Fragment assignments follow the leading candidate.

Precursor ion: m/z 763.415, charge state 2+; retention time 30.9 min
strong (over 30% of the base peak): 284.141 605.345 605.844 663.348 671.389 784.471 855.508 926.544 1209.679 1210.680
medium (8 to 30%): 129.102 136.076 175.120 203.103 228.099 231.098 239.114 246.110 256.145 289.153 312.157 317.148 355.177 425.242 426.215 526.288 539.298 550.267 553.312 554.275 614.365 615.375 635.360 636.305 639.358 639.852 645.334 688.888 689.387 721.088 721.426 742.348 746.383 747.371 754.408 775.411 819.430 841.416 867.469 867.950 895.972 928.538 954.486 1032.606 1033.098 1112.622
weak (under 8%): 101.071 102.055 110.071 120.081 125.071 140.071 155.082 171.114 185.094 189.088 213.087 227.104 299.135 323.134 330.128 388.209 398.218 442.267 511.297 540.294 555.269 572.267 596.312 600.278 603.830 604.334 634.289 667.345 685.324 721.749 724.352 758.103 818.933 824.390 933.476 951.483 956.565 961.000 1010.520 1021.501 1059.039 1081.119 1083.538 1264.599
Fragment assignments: 175.120 -> y1 +R; 614.365 -> y6; 671.389 -> y7 +G; 784.471 -> y8 +I; 855.508 -> y9 +A; 926.544 -> y10 +A; 1112.622 -> y11 +W; 1209.679 -> y12 +P; 605.345 -> y12++; 189.088 -> b2 +ST; 246.110 -> b3 +G; 317.148 -> b4 +A; 600.278 -> b6 +PW; 742.348 -> b8 +AA; 228.099 -> b3-H2O; 299.135 -> b4-H2O; 724.352 -> b8-H2O; 289.153 -> a4; 754.408 -> precursor-H2O++; 355.177 -> int. APW; 426.215 -> int. APWA; 539.298 -> int. PWAAI; 605.844 -> y12++ M+1; 1210.680 -> y12 M+1
Proposed peptides: {"STGAPWAAIGPVTAAR": "confident"}
Molecular formula: C68H108N20O20
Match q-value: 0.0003
Protein: Prephenate dehydratase (SAMN02745219_00385, A0A1M6BC41)
Protein positions: 146-161
Measured neutral mass: 1524.815 Da
Termini: one end was not made by the enzyme

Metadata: The specimen is from Desulfofundulus sp. TPOSR. Sample details: strain: TPOSR (DSM 110707); genome: GCF_011393055.1; material: cells; treatment: lactate (20 mM) as electron donor; time: mid-exponential phase. Digestion: trypsin. The peptide ions were fragmented by HCD; the mass spectrometer was Orbitrap Exploris 480.